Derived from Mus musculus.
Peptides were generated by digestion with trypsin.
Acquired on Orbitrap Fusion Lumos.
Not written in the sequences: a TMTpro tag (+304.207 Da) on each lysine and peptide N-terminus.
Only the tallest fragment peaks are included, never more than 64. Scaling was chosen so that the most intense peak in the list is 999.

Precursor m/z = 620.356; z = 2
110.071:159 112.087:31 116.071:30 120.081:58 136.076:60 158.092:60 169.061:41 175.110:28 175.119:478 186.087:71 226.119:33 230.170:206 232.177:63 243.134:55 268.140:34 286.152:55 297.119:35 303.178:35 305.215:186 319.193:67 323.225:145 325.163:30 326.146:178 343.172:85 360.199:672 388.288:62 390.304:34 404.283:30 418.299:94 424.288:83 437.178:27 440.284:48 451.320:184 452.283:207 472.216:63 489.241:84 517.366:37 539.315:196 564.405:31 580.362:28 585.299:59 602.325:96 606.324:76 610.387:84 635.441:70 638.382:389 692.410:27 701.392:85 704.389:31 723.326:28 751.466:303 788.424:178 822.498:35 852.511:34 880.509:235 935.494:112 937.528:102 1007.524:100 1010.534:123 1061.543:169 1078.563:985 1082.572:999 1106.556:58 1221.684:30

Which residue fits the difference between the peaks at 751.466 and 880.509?
The gap amounts to 129.043; the matching residue is glutamate (E) at residue mass 129.043.

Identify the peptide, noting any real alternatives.
FSVLEGQR [almost certain, 99%]

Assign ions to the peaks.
{"360.199": "y3", "175.119": "y1", "638.382": "b3", "751.466": "b4", "880.509": "b5", "452.283": "b1", "539.315": "b2", "305.215": "whole tag", "788.424": "y7", "937.528": "b6", "602.325": "y5", "343.172": "y3-NH3", "701.392": "y6", "610.387": "a3", "489.241": "y4", "424.288": "a1", "186.087": "internal-GQ", "472.216": "y4-NH3", "158.092": "y1-NH3", "585.299": "y5-NH3", "120.081": "Imm-F", "243.134": "internal-LE", "286.152": "y2-NH3", "303.178": "y2", "852.511": "a5", "112.087": "Imm-R-NH3"}

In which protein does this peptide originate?
Sulfhydryl oxidase 1 (Qsox1, Q8BND5), residues 322 to 329.